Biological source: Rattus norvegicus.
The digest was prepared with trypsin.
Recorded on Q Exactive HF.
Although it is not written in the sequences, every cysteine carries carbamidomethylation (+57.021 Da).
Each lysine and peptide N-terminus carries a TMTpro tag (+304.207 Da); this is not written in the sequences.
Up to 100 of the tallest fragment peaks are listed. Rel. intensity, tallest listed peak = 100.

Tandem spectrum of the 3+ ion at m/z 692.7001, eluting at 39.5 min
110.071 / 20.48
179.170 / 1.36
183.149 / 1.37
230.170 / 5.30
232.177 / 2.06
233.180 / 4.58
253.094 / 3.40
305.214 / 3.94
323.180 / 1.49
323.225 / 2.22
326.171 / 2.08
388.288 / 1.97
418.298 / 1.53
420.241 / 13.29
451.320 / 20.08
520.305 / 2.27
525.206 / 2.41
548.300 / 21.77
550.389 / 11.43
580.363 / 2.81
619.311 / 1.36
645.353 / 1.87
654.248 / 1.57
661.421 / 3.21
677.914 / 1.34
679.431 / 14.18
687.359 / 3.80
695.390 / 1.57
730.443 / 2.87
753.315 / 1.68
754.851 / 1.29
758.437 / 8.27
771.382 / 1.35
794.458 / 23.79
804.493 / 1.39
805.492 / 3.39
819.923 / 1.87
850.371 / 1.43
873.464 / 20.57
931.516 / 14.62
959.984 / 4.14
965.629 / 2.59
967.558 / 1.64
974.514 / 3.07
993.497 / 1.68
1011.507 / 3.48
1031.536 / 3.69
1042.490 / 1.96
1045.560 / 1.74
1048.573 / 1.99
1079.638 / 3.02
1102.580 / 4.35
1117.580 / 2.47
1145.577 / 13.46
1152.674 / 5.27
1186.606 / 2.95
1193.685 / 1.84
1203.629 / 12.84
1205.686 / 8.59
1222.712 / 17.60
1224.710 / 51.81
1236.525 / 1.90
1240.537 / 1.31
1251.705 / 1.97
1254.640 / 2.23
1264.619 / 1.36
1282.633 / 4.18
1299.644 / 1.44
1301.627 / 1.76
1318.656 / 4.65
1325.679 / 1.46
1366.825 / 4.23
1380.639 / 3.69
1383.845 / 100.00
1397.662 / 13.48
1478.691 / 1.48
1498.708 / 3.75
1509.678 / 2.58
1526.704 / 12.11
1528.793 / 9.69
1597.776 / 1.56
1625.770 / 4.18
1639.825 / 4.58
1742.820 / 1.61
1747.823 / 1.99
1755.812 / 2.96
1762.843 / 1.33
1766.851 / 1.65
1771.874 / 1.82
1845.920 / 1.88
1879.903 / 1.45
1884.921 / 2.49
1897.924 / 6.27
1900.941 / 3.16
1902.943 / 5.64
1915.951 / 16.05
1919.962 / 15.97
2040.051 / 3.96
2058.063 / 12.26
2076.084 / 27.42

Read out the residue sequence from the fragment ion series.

Precursor m/z = 692.7001, charge = 3+, neutral mass = 2075.078 Da.

Beginning at water plus a proton (19.018), read the y ions from the C-terminus:
y1 451.320: +432.302 = K(+304.21)
y2 550.389: +99.069 = V
y3 679.431: +129.042 = E
y4 794.458: +115.027 = D
y5 931.516: +137.058 = H
y6 1045.560: +114.044 = N
y7 1102.580: +57.020 = G
y8 1203.629: +101.049 = T
y9 1318.656: +115.027 = D
y11 1528.793: +210.137 = a gap that fits L/I + P (order open)
Intact peptide (MH+) less the final y ion: 547.29 = a gap that fits D + Q, or E + N, or G + W, after taking off the terminal +304.21 (order open)

Here is the b series, read from the N-terminus and starting from a proton (1.007):
b1 420.241: +419.234 = D with the terminal +304.21
b2 548.300: +128.059 = Q
b3 645.353: +97.053 = P
b4 758.437: +113.084 = L/I
b5 873.464: +115.027 = D
b6 974.514: +101.050 = T
b7 1031.536: +57.022 = G
b8 1145.577: +114.041 = N
b9 1282.633: +137.056 = H
b10 1397.662: +115.029 = D
b11 1526.704: +129.042 = E
b12 1625.770: +99.066 = V
What is left from the last b ion to MH+ less water: 432.31 = K(+304.21)

The matching peptide is DQPIDTGNHDEVK; 2075.078 Da is its calculated mass. The mass differences alone cannot distinguish L from I.

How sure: 0.99
Labelled peaks: immonium H = 110.071; int. HD = 253.094; tag ion = 305.214; int. PID = 326.171; b1 = 420.241; y1 = 451.320; a2 = 520.305; b2 = 548.300; y2 = 550.389; b3 = 645.353; y3-18 = 661.421; y3 = 679.431; a4 = 730.443; b11-18^2 = 754.851; b4 = 758.437; y4 = 794.458; y12-18^2 = 819.923; b5 = 873.464; y5 = 931.516; b6 = 974.514; b7 = 1031.536; y6 = 1045.560; y7 = 1102.580; a8 = 1117.580; b8 = 1145.577; y8-17 = 1186.606; y8 = 1203.629; a9 = 1254.640; b9-18 = 1264.619; b9 = 1282.633; y9-17 = 1301.627; y9 = 1318.656; b10-17 = 1380.639; b10 = 1397.662; a11 = 1498.708; b11-17 = 1509.678; b11 = 1526.704; y11 = 1528.793; a12 = 1597.776; b12 = 1625.770; y12-17 = 1639.825; precursor = 2076.084